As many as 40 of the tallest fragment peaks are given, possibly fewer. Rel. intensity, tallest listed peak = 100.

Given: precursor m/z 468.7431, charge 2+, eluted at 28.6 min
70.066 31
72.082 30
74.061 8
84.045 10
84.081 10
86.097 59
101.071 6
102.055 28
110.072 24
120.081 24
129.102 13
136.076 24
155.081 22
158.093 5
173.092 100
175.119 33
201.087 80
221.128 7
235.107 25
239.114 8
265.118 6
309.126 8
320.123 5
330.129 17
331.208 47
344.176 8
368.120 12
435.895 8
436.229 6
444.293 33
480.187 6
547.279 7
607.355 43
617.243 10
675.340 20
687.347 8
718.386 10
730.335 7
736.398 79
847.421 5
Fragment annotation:
175.119 y1
331.208 y3
444.293 y4
607.355 y5
736.398 y6
201.087 b2
330.129 b3
158.093 y1-NH3
718.386 y6-H2O
173.092 a2
72.082 Imm-V
84.045 Imm-E-H2O
86.097 Imm-L/I
102.055 Imm-E
136.076 Imm-Y
Proposed sequence: AEEYLGVR
Estimated confidence: 0.99
Chemical formula: C41H65N11O14
Calculated monoisotopic mass: 935.4712 Da
Bond coverage: 5 of 7
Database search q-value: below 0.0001
Protein's organism: Paracoccus denitrificans
Neutral mass: 935.472 Da

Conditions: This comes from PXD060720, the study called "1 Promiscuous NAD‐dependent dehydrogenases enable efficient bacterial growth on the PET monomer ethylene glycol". The biological source of the sample is Paracoccus denitrificans SD1. Sample conditions: material: cells. The sample was digested using trypsin. The peptide ions were fragmented by HCD; the mass spectrometer was Orbitrap Exploris 480.